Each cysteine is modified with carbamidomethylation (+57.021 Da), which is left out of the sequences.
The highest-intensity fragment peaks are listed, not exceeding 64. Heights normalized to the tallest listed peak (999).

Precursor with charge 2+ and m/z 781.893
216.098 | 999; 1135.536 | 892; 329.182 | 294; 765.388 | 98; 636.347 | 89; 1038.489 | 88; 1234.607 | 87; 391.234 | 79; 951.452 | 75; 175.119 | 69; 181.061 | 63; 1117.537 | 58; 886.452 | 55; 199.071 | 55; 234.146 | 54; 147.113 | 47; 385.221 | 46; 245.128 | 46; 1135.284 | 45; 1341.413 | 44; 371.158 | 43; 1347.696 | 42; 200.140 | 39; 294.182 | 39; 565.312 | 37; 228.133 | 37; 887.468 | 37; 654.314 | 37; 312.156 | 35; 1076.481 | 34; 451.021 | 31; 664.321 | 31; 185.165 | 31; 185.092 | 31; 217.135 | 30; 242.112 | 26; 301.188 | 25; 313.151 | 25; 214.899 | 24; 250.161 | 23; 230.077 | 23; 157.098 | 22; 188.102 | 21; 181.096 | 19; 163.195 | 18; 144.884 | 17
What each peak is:
ion	m/z
y1	175.119
y5	565.312
y6	636.347
y7	765.388
y9	951.452
y10	1038.489
y11	1135.536
y12	1234.607
y13	1347.696
b2	216.098
b3	329.182
y4-NH3	385.221
y11-H2O	1117.537
b2-NH3	199.071
b3-NH3	312.156
a2	188.102
a3	301.188
internal GV	157.098
internal PS	185.092
internal AGV	228.133
internal PSG	242.112
internal PSGE	371.158
Ranked matches:
1. SQIVPSGEEAYAGVR	near certain, 99%
Elemental formula: C67H107N19O24; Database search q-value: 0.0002; From protein: Metallocarboxypeptidase A (MMYC01_204232, A0A175W8T9); Residues: 399-413; Measured neutral mass: 1561.771 Da; Termini: one end was not made by the enzyme

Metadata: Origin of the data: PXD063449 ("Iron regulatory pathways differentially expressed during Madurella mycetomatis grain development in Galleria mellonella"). This sample is of Madurella mycetomatis origin. Sample conditions: strain: MM55; material: mycelia; treatment: iron limitation; time: 7 days; medium: iron-deplete yeast nitrogen base with glucose and glutamine, pH 6.5; extract: SDS lysate, FASP tryptic digest. Enzymatic digestion was performed using trypsin. Fragment spectra were generated by HCD and measured on Q Exactive.